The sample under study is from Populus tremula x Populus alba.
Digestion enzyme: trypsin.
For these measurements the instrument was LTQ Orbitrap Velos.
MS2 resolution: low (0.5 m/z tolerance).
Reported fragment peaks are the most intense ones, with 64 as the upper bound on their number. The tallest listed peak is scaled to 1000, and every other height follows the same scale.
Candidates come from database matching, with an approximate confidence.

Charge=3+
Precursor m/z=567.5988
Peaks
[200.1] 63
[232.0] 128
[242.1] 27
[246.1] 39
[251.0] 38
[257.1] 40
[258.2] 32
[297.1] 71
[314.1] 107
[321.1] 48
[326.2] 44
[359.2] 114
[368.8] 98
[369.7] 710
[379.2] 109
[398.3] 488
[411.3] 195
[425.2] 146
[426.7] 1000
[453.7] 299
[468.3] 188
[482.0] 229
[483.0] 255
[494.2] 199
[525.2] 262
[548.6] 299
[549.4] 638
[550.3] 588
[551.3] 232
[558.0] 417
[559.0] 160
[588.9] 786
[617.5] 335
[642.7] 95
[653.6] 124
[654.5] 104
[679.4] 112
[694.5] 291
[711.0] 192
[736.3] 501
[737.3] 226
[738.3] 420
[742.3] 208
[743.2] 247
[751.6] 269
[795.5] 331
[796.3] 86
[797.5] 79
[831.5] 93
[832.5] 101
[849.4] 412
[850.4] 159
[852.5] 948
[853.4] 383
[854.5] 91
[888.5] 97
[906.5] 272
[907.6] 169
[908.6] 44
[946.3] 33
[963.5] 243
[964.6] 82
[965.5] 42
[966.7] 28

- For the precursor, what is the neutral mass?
  The neutral mass is 1699.775 Da, from (m/z − 1.00728) × 3.

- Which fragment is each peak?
  200.1 b2, 232.0 y2, 257.1 b3, 297.1 b4-NH3, 314.1 b4, 321.1 y5(2+), 368.8 b10(2+), 369.7 y6(2+), 379.2 y3, 398.3 y7(2+), 411.3 b5, 425.2 b11(2+), 426.7 y8(2+), 468.3 b6, 494.2 y4, 525.2 b7, 588.9 y12(2+), 617.5 y13(2+), 679.4 b9, 694.5 y15(2+), 736.3 b10, 737.3 b10+i, 738.3 y6, 751.6 y17(2+), 795.5 y7, 796.3 y7+i, 849.4 b11, 850.4 b11+i, 852.5 y8, 853.4 y8+i, 906.5 b12, 907.6 b12+i, 963.5 b13, 964.6 b13+i

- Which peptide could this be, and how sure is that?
  AQGGPGGPGGLGGPM(ox)DFGR [confident, 99%]

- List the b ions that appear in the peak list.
  b2, b3, b4, b5, b6, b7, b9, b10, b11, b12 and b13.

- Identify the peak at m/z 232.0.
  At m/z 232.0 the ion is y2, which denotes the last 2 residues (GR), charge 1+.